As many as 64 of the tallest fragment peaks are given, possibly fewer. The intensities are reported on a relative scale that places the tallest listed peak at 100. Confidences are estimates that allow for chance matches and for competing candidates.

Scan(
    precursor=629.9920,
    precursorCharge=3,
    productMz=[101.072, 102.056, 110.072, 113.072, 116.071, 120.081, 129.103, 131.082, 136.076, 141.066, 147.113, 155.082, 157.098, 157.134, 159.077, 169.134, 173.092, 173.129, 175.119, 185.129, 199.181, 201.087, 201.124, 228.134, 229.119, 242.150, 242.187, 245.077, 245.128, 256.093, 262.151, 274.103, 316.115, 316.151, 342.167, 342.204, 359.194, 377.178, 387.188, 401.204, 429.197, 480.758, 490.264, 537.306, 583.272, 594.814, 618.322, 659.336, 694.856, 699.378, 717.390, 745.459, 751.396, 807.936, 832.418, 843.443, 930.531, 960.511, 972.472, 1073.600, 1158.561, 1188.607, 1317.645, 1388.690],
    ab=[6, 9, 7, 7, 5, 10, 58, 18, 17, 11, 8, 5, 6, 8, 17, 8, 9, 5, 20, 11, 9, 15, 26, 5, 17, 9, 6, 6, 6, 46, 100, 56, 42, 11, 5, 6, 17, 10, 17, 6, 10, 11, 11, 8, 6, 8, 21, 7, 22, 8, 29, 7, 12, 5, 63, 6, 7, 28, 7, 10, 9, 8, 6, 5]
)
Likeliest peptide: ASDLIAEDLKDVQIDSR [0.99]
Theoretical neutral mass: 1886.9585 Da
Precursor mass error: -2.3 ppm
Cleavages seen: 15 of 16
Source protein: Fatty acid synthase subunit beta (cel-2, V5IMJ4)
Taxon: Neurospora crassa
Stretches of unproven order: A1-S2
Ion assignments: immonium Q = 101.072; immonium E = 102.056; a2 = 131.082; b2-H2O = 141.066; int(IA-CO) = 157.134; b2 = 159.077; int(AE-CO) = 173.092; y1 = 175.119; int(IA) = 185.129; int(AE) = 201.087; int(DL-CO) = 201.124; int(VQ) = 228.134; int(DL) = 229.119; int(QI) = 242.150; int(LK) = 242.187; int(ED) = 245.077; y2-NH3 = 245.128; b3-H2O = 256.093; y2 = 262.151; b3 = 274.103; int(AED) = 316.115; int(SDL) = 316.151; int(DLI) = 342.204; y6(2+) = 359.194; y3 = 377.178; b4 = 387.188; int(IAED) = 429.197; y8(2+) = 480.758; y4 = 490.264; y9(2+) = 537.306; y10(2+) = 594.814; y5 = 618.322; y11(2+) = 659.336; y12(2+) = 694.856; y6-H2O = 699.378; y6 = 717.390; y13(2+) = 751.396; y14(2+) = 807.936; y7 = 832.418; y8 = 960.511; y9 = 1073.600; y10 = 1188.607; y12 = 1388.690

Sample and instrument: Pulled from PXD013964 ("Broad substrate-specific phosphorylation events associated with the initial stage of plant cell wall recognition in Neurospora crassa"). Source organism: Neurospora crassa. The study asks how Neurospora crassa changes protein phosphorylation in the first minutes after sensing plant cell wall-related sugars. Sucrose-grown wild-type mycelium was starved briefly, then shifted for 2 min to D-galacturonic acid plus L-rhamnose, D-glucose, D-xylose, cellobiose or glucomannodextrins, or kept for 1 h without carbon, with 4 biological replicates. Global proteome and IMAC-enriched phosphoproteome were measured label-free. Conditions of this sample: strain: FGSC 2489; genotype: wild type; medium: Vogel's salts, pre-grown on 2% sucrose; treatment: D-galacturonic acid + L-rhamnose; dose: 1 mM each; time: 2 minute. For digestion, trypsin was used. Instrument = Q Exactive.